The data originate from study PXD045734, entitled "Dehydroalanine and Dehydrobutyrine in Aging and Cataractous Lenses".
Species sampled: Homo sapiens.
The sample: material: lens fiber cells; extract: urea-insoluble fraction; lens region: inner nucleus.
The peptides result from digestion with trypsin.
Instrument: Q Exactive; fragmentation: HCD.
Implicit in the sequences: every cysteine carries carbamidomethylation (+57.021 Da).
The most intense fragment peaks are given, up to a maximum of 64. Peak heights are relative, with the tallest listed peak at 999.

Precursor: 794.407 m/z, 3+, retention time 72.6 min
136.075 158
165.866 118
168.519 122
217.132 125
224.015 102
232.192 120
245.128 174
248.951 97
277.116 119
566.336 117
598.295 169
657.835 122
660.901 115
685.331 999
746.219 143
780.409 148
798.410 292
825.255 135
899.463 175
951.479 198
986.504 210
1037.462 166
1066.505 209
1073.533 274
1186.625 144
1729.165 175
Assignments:
| m/z | ion |
|---|---|
| 598.30 | y4 |
| 685.33 | y5 +S |
| 798.41 | y6 +I |
| 899.46 | y7 +T |
| 986.50 | y8 +S |
| 1073.53 | y9 +S |
| 1186.63 | y10 +L |
| 951.48 | b8 |
| 780.41 | y6-H2O |
| 217.13 | internal PF-CO |
| 245.13 | internal PF |
| 277.12 | internal FE |
| 136.08 | imm(Y) |
Proposed peptide: GLFEYDLLPFLSSTISPYYR
Estimated confidence: fairly confident, 90%
Modified residues: none; Formula: C115H165N23O32; Intensity explained: 65%; Cleavages seen: 8 of 19; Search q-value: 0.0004; Source protein: Alpha-crystallin A chain (CRYAA, P02489); Protein positions: 30-49; Species: Homo sapiens; Neutral mass: 2380.199 Da; Specificity: one end was not made by the enzyme; Stretches of unproven order: G1-L8, P9-F10, P17-R20